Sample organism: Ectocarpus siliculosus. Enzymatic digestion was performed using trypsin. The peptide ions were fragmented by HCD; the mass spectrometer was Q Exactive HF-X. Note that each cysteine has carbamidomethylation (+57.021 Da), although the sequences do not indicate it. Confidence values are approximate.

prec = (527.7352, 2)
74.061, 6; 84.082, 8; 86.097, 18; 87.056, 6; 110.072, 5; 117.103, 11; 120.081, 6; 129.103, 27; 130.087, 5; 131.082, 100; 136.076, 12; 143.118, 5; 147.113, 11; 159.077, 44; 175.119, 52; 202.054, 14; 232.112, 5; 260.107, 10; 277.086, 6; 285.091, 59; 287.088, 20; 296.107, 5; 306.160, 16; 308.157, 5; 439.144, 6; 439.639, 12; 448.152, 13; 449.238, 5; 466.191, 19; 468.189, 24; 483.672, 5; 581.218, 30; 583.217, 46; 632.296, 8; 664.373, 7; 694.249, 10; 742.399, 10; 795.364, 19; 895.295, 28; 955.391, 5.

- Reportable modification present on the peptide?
  No.

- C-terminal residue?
  Arginine (R).

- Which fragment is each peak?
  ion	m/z
immonium L/I	86.097
immonium N	87.056
immonium Y	136.076
y_1	175.119
a_2	232.112
b_2	260.107
y_5	632.296
y_6	795.364
y_7	955.391

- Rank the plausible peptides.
  - VCYNDLDR: 0.99

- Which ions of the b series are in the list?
  b2.